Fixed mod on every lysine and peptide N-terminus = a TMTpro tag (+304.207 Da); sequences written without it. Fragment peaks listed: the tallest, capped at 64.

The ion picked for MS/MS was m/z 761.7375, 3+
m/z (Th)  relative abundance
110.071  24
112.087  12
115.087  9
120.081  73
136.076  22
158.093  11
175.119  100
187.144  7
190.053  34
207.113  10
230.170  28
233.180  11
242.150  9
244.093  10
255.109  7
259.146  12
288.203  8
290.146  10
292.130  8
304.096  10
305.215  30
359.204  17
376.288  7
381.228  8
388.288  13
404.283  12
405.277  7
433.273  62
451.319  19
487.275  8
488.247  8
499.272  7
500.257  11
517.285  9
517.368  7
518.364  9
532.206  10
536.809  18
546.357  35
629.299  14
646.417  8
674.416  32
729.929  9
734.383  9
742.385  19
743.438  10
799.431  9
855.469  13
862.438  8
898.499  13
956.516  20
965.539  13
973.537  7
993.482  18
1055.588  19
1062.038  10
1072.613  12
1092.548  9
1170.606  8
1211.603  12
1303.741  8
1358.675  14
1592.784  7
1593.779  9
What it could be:
  QLQSFGMDVTLLEARDR: very strong
Chemical formula: C92[13C]7H164N26[15N]2O31S; Matched intensity: 64%; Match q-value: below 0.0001; Source protein: Lysine-specific histone demethylase 1A (KDM1A, O60341); Location: 296-312; Order not fixed by the main ion series: S4-G6, M7-D8, T10-E13, A14-R15
Peak assignments:
mz,ion
112.087,imm. R-NH3
120.081,imm. F
158.093,y1-NH3
175.119,y1
242.150,LQ internal
259.146,y4 2+
290.146,y2
292.130,SFG internal
304.096,GMD internal
305.215,whole tag
405.277,a1
433.273,b1
487.275,y8 2+
499.272,y4-H2O
500.257,y4-NH3
517.285,y4
518.364,a2
536.809,y9 2+
546.357,b2
629.299,y5-NH3
646.417,a3
674.416,b3
742.385,y6-NH3
743.438,b4-H2O
855.469,y7-NH3
956.516,y8-NH3
965.539,b6
973.537,y8
1055.588,y9-NH3
1072.613,y9
1170.606,y10-NH3
1211.603,b8
1358.675,y12-NH3
1592.784,y14-NH3
1593.779,y14-NH3 isotope

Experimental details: The sample was obtained from Homo sapiens. Conditions of this sample: strain: LNCaP; material: nuclear lysate. The digestion used trypsin. Measured on Orbitrap Exploris 480 (HCD).